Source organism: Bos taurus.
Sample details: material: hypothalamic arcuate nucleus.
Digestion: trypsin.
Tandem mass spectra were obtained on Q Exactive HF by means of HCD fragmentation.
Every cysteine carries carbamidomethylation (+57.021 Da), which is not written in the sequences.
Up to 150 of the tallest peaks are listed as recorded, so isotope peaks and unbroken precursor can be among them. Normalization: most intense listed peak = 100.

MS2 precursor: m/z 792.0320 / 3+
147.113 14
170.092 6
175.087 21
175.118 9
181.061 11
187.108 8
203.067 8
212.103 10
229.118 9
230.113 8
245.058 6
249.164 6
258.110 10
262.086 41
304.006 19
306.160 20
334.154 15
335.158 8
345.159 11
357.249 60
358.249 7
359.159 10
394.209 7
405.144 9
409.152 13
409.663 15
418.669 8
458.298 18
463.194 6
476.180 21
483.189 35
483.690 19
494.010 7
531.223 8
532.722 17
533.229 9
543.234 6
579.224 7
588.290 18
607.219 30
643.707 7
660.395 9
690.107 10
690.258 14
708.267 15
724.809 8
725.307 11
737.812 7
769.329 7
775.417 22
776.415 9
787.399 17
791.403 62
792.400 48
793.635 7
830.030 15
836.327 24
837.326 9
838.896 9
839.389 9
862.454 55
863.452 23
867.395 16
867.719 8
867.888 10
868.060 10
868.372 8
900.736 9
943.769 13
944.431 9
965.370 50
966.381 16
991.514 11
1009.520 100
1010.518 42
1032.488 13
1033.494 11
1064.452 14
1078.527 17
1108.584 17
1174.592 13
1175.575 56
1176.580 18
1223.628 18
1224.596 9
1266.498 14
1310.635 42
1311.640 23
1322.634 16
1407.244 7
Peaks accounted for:
147.11,y1
357.25,y3
458.30,y4
660.40,y6
775.42,y7
862.45,y8
1009.52,y9
1108.58,y10
1223.63,y11
1310.64,y12
405.14,b3
476.18,b4
607.22,b5
708.27,b6
836.33,b7
965.37,b8
1064.45,b9
1266.50,b11
991.51,y9-H2O
212.10,b2-CH4SO
690.26,b6-H2O
579.22,a5
187.11,internal-VS
203.07,internal-SD
229.12,internal-EV
230.11,internal-TQ
258.11,internal-QE
359.16,internal-TQE
358.25,y3 M+1
776.42,y7 M+1
837.33,b7 M+1
863.45,y8 M+1
966.38,b8 M+1
1010.52,y9 M+1
1311.64,y12 M+1
Potential peptides:
* M[+15.9949]QEAMTQEVSDVFSDTTTPIK: almost certain, 99%
Mods: oxidation on M1; Molecular formula: C99H160N24O39S2; Calculated monoisotopic mass: 2373.0716 Da; Matched intensity: 49%; Bond coverage: 16 of 20; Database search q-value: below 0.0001; From protein: Vinculin (VCL, A0ABI0NNT6); Protein positions: 587-607; Protein's organism: Bos taurus; Residues whose order the peaks leave open: M1-E3, P19-I20